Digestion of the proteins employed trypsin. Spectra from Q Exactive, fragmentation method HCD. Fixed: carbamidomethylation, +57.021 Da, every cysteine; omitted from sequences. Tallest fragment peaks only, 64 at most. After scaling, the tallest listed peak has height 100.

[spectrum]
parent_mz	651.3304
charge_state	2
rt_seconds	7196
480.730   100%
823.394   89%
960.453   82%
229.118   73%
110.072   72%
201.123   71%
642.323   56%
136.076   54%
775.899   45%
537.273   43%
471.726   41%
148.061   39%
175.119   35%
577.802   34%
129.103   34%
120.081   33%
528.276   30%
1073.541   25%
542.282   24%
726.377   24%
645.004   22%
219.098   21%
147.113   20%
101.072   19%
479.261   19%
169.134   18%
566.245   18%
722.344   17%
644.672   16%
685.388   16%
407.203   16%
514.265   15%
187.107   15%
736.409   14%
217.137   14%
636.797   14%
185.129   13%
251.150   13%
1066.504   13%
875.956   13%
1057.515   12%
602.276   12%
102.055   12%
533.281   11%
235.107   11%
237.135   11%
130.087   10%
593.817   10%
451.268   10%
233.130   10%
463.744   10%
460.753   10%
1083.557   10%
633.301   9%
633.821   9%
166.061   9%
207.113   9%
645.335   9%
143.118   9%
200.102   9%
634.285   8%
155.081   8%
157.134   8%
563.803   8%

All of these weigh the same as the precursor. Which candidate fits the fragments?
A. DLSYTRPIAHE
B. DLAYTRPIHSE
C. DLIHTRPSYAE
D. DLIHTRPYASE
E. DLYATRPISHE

Answer: C
Matched b and y ions by option: 6 for A, 6 for B, 17 for C, 13 for D and 6 for E.

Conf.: 0.99
Assigned peaks: 148.061 is y1, 219.098 is y2, 566.245 is y5, 722.344 is y6, 823.394 is y7, 960.453 is y8, 480.730 is y8²⁺, 1073.541 is y9, 537.273 is y9²⁺, 593.817 is y10²⁺, 229.118 is b2, 479.261 is b4, 736.409 is b6, 460.753 is b8²⁺, 1083.557 is b9, 542.282 is b9²⁺, 577.802 is b10²⁺, 471.726 is y8-H2O²⁺, 533.281 is b9-H2O²⁺, 201.123 is a2, 451.268 is a4, 642.323 is precursor-H2O²⁺, 207.113 is internal YA-CO, 235.107 is internal YA, 251.150 is internal IH, 102.055 is immonium E, 110.072 is immonium H, 136.076 is immonium Y